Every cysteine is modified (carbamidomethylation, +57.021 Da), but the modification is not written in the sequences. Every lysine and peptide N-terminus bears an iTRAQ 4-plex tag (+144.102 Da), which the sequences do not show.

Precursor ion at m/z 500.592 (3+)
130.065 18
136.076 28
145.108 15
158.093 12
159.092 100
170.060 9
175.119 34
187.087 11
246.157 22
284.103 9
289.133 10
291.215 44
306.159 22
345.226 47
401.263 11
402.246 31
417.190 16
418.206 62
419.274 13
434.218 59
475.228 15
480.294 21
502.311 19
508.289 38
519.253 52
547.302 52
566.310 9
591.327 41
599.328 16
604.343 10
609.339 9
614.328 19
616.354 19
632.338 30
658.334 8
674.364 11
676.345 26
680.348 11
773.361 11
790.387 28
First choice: TVYTTNELQMR - 99%
Explained intensity: 49%; Protein's organism: Mus musculus; Observed mass: 1498.754 Da; Peptide ends: one end was not made by the enzyme; Residues the ladder does not order: none
Assignments: 136.076: Imm-Y; 145.108: whole tag; 158.093: y1-NH3; 175.119: y1; 246.157: b1; 289.133: y2-NH3; 306.159: y2; 345.226: b2; 417.190: y3-NH3; 434.218: y3; 480.294: a3; 508.289: b3; 547.302: y4; 591.327: b4-H2O; 609.339: b4; 658.334: y5-H2O; 676.345: y5; 773.361: y6-NH3; 790.387: y6

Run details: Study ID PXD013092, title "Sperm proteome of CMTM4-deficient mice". The sample under study is from Mus musculus. Conditions of this sample: material: sperm; itraq mix: Cmtm4 knockout and wild type. Proteins were proteolysed with trypsin. The instrument in this experiment was Q Exactive.